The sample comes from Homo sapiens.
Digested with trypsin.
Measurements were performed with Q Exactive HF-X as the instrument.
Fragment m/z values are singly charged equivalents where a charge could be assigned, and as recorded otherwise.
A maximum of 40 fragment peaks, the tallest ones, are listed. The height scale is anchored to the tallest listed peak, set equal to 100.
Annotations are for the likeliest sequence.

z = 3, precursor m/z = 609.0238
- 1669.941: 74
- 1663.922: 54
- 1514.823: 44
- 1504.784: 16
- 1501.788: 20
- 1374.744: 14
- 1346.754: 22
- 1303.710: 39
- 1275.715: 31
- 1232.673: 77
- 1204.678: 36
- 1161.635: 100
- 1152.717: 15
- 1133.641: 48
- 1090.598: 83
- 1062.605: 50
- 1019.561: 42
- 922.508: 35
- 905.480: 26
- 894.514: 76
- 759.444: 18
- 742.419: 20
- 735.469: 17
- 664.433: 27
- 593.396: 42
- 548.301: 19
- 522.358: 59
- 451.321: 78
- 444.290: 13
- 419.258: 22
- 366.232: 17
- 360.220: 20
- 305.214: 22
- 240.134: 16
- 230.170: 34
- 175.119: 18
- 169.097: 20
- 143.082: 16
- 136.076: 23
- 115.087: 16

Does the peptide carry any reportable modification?
Yes (a TMTpro tag on the N-terminus and a TMTpro tag on K13).

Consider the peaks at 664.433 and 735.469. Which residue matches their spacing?
gap=71.036; residue=alanine (A); residue mass=71.037

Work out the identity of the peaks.
115.087	internal AA-CO
136.076	Imm-Y
143.082	internal AA
169.097	internal PA
240.134	internal PAA
305.214	tag ion
451.321	y1
522.358	y2
593.396	y3
664.433	y4
735.469	y5
742.419	b5-NH3
759.444	b5
894.514	a6
905.480	b6-NH3
922.508	b6
1019.561	b7
1062.605	a8
1090.598	b8
1133.641	a9
1161.635	b9
1204.678	a10
1232.673	b10
1275.715	a11
1303.710	b11
1346.754	a12
1374.744	b12

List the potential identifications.
1. (tmtpro)-RPGGSYPAAAAAK(tmtpro) (99%)

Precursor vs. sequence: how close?
Theoretical m/z 609.0240; mass error -0.4 ppm.

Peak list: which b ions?
b5, b6, b7, b8, b9, b10, b11 and b12.

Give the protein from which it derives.
Latent-transforming growth factor beta-binding protein 2 (LTBP2, Q14767), residues 55 to 67.